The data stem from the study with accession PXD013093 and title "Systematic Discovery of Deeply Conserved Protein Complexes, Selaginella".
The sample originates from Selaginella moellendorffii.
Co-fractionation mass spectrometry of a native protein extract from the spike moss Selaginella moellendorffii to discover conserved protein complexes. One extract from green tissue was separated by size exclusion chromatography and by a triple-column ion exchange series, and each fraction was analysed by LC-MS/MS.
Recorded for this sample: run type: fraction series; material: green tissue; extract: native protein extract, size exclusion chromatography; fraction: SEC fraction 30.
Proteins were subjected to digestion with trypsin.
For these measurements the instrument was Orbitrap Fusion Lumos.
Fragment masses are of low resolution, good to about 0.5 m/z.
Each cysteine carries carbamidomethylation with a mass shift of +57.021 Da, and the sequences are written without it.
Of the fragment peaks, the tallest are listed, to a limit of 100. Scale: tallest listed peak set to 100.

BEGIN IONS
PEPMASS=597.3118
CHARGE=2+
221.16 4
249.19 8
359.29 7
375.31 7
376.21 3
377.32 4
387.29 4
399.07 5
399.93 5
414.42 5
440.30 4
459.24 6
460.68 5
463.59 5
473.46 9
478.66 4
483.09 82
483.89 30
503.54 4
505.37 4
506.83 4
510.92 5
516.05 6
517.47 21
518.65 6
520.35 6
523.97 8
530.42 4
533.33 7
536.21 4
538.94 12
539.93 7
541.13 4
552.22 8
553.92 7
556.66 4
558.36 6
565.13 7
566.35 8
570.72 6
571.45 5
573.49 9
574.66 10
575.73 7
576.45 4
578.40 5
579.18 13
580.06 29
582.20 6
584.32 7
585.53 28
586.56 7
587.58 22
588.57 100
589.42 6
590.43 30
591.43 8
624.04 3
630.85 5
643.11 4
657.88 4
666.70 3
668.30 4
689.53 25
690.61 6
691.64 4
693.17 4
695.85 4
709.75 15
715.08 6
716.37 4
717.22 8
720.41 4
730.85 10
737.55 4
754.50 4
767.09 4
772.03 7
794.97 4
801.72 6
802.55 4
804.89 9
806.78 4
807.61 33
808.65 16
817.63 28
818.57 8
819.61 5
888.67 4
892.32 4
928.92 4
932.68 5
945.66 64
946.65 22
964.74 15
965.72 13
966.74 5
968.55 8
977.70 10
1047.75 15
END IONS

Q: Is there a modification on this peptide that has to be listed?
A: Modifications to report: none.

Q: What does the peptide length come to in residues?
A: 11 residues long.

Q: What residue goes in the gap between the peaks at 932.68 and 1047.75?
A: A gap of 115.07 fits aspartate (D), residue mass 115.03.

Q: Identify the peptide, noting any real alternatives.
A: FTGAQVSQLDK
Match confidence: almost certain

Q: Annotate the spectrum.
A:
375.31	y3
503.54	y4
590.43	y5
689.53	y6
817.63	y7
888.67	y8
945.66	y9
473.46	y9^2+
523.97	y10^2+
249.19	b2
377.32	b4
505.37	b5
932.68	b9
1047.75	b10
573.49	y5-NH3
359.29	b4-H2O
221.16	a2
588.57	prec-H2O^2+
591.43	y5 isotope
690.61	y6 isotope
818.57	y7 isotope
946.65	y9 isotope

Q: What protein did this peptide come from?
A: Uncharacterized protein (SELMODRAFT_100186, D8RCV6), residues 120 to 130.